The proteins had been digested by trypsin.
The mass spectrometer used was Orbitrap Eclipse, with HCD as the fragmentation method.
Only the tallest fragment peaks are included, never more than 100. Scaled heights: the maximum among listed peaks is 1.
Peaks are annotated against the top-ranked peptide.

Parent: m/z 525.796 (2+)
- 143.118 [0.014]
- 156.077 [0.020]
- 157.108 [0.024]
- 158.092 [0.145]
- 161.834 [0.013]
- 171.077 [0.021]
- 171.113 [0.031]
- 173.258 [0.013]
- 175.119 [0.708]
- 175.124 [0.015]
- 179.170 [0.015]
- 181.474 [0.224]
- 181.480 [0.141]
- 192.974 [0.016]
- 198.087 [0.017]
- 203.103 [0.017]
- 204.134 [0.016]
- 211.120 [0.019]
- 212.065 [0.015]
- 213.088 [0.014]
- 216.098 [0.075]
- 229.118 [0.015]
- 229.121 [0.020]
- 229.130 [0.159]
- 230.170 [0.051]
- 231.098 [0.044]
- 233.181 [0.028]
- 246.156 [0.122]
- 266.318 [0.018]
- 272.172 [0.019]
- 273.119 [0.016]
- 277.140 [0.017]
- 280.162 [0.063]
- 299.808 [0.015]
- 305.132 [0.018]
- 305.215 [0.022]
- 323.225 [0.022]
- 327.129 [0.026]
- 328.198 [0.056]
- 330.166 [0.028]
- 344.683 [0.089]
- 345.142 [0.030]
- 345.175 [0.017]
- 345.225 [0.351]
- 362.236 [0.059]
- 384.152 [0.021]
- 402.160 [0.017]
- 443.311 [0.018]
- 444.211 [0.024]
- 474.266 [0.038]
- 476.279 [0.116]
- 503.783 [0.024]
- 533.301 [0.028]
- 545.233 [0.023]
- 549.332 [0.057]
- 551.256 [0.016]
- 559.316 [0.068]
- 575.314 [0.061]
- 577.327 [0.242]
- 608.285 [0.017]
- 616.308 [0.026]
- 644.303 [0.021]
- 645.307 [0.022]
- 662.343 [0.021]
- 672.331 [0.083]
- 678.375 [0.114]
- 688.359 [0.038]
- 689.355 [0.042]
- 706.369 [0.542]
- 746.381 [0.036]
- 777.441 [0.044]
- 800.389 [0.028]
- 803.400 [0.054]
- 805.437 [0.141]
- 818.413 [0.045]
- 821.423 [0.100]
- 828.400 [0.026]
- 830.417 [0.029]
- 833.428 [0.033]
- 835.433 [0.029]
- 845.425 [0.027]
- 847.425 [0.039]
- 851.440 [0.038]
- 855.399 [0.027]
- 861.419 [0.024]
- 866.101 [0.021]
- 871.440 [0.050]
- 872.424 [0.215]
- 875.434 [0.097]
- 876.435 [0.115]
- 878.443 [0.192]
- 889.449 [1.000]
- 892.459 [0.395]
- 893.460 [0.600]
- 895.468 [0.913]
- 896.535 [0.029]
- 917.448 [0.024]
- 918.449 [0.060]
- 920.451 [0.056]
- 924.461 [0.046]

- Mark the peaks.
  157.108: y1-H2O
158.092: y1-NH3
175.119: y1
229.121: y4-NH3²⁺
229.130: y2-NH3
246.156: y2
305.215: whole tag
327.129: internal-NTE-H2O
328.198: y3-NH3
330.166: internal-TEV
345.142: internal-NTE
345.225: y3
362.236: b1
444.211: internal-NTEV
474.266: y4
476.279: b2
549.332: a3
559.316: b3-H2O
575.314: y5
577.327: b3
672.331: y6-NH3
678.375: a4
688.359: b4-H2O
689.355: y6
706.369: b4
777.441: a5
805.437: b5

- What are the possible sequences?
  (tmtpro)-GNTEVAR, probability 99%

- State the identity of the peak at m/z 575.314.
  The signal at m/z 575.314 is annotated y5: the last 5 residues (TEVAR), charge 1+.

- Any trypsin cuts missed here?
  Zero.

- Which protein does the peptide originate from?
  Charged multivesicular body protein 1B2 (Chmp1b2, Q9CQD4, Mus musculus), residues 43 to 49.